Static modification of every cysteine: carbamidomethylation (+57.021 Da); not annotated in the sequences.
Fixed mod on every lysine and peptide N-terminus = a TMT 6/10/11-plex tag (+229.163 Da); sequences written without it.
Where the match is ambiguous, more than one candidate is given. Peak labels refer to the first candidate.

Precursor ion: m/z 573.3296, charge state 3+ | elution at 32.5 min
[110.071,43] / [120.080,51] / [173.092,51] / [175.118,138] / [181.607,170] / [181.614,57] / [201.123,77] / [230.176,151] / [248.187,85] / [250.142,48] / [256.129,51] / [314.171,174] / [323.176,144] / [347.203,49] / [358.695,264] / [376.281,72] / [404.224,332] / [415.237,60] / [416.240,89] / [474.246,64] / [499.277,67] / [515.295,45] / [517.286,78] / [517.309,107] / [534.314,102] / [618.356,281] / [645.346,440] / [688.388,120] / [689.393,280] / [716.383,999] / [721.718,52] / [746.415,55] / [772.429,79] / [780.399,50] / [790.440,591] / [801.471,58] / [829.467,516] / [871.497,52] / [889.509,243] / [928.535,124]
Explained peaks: y1 +R 175.118; y3 +TA 347.203; y4 +G 404.224; y5 +L 517.309; y6 +T 618.356; y7 +A 689.393; y8 +T 790.440; y9 +V 889.509; b2 +GE 416.240; b3 +T 517.286; b4 +Q 645.346; b5 +A 716.383; b6 +L 829.467; b7 +V 928.535; y8-H2O 772.429; y9-H2O 871.497; b3-H2O 499.277; a6 801.471; int. TA 173.092; int. VT 201.123
Sequences that fit:
- GETQALVTATLGTAR	0.99
PTMs: only the fixed ones
Chemical formula: C70[13C]4H129N20[15N]O25
Backbone bonds with an ion: 12 of 14
Protein: Polyribonucleotide nucleotidyltransferase (pnp, Q8X9M3)
Residues: 346-360
Species: Escherichia coli
Observed mass: 1716.967 Da
Order taken from the database: G1-E2, T13-A14

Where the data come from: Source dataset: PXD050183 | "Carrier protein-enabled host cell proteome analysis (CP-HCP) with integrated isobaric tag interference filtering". Organism(s): Escherichia coli. Digestion: trypsin. Acquired on Orbitrap Fusion with HCD.